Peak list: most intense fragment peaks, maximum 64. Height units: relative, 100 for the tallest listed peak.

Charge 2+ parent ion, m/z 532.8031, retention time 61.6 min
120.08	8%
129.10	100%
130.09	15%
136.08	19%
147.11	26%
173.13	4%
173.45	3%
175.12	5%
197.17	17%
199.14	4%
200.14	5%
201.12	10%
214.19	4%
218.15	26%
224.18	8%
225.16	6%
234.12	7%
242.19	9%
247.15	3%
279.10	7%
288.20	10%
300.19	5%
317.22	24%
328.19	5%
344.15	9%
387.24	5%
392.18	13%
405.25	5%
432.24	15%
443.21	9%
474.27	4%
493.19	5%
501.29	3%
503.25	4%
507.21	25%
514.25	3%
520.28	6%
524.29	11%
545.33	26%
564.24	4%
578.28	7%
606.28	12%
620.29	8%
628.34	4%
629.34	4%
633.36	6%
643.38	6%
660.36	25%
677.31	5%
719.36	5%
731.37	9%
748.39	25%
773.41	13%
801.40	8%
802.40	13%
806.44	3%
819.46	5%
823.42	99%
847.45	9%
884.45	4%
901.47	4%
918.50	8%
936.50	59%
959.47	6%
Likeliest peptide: KLYDIDVAK (99%)
Theoretical neutral mass: 1063.5914 Da
Precursor mass error: +0.3 ppm
Explained intensity: 78%
Backbone bonds with an ion: 8 of 8
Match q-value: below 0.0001
Protein: Large ribosomal subunit protein uL23 (RPL23A, P62750)
Order taken from the database: none
Identified fragments: y(1)-18 (129.10), y(1)-17 (130.09), Y immonium (136.08), y(1) (147.11), y(2)-18 (200.14), y(2)-17 (201.12), a(2) (214.19), y(2) (218.15), b(2)-18 (224.18), b(2)-17 (225.16), b(2) (242.19), internal YD (279.10), y(3)-17 (300.19), y(3) (317.22), internal IDV (328.19), internal DID (344.15), b(3)-18 (387.24), internal LYD (392.18), b(3) (405.25), y(4) (432.24), internal DIDV (443.21), b(4)-17 (503.25), internal YDID (507.21), b(4) (520.28), parent-17^2+ (524.29), y(5) (545.33), b(5) (633.36), y(6) (660.36), b(6)-17 (731.37), b(6) (748.39), a(7) (819.46), y(7) (823.42), b(7) (847.45), b(8)-17 (901.47), b(8) (918.50), y(8) (936.50)

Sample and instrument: Organism: Homo sapiens. The study asks how the antiviral protein viperin affects cholesterol biosynthesis and which proteins it binds. FLAG-tagged viperin or empty vector was expressed in HEK293T cells, and anti-FLAG immunoprecipitates were analysed by label-free proteomics in triplicate to define the viperin interactome. Proteins were digested with trypsin. Acquired on Orbitrap Fusion with HCD.